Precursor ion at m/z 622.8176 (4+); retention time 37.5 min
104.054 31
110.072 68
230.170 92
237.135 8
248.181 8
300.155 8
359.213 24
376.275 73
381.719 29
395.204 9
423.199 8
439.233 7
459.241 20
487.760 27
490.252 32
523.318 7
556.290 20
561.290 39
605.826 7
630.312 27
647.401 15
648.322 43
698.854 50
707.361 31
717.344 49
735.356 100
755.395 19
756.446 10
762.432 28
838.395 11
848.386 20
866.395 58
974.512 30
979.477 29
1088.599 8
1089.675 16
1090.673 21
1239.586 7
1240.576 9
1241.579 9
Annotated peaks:
376.275 y1 +K(tmt)
647.401 y3 +RD
762.432 y4 +D
381.719 y4 2+
439.233 y5 2+ +D
974.512 y6 +P
487.760 y6 2+
556.290 y7 2+ +H
605.826 y8 2+ +V
698.854 y10 2+ +GE
755.395 y11 2+ +I
359.213 b1 +(tmt)-E
490.252 b2 +M
561.290 b3 +A
648.322 b4 +S
735.356 b5 +S
866.395 b6 +M
979.477 b7 +L
630.312 b4-H2O
717.344 b5-H2O
848.386 b6-H2O
707.361 a5
838.395 a6
237.135 int. VH
300.155 int. IGE
423.199 int. GEVH
104.054 Imm-M
110.072 Imm-H
230.170 whole tag
Best candidate: (tmt)-EMASSMLIGEVHPDDRDK(tmt) (99%)
Mods: a TMT 6/10/11-plex tag on the N-terminus and a TMT 6/10/11-plex tag on K18; Molecular formula: C99[13C]8H176N26[15N]2O35S2; Mass error: -3.6 ppm; Matched intensity: 89%; Backbone bonds with an ion: 15 of 17; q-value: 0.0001; Protein match: Cytochrome b5 (cyb5a, Q7T341); Position in protein: 76-93; Species: Danio rerio; Neutral mass: 2487.241 Da; Residues the ladder does not order: G9-E10, R16-D17

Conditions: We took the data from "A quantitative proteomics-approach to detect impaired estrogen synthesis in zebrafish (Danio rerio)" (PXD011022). Sample: Danio rerio. Experimental condition: material: liver; time: 21 days exposure. The proteins had been digested by trypsin. Instrument for these spectra: Q Exactive.